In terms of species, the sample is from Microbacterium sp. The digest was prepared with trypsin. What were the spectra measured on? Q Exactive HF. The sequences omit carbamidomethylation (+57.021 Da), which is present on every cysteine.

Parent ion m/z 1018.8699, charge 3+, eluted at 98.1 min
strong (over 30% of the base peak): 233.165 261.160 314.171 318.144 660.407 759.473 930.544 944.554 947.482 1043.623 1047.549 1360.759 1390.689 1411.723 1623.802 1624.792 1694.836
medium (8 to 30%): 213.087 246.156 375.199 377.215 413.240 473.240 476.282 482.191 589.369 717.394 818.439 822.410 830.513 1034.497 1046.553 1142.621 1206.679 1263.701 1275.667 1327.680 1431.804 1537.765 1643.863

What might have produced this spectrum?
LFETVALRPDGPDPDAPGYVNAVALVTTR 0.99

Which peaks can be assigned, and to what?
213.087 = int(PD), 233.165 = a2, 261.160 = b2, 318.144 = int(PGY), 377.215 = y3, 473.240 = b4-H2O, 476.282 = y4, 482.191 = int(PDGPD), 589.369 = y5, 660.407 = y6, 759.473 = y7, 830.513 = y8, 930.544 = b8, 944.554 = y9, 1043.623 = y10, 1142.621 = b10, 1206.679 = y11, 1263.701 = y12, 1360.759 = y13, 1411.723 = b13, 1431.804 = y14, 1623.802 = b15, 1624.792 = b15 iso1, 1643.863 = y16, 1694.836 = b16
Probably mixed in: AEIVSFDDLVETGSVVEAR, 2+, precursor 1018.51. Ions: 246.156 = y2, 314.171 = b3, 375.199 = y3, 413.240 = b4, 717.394 = y7, 818.439 = y8, 947.482 = y9, 1046.553 = y10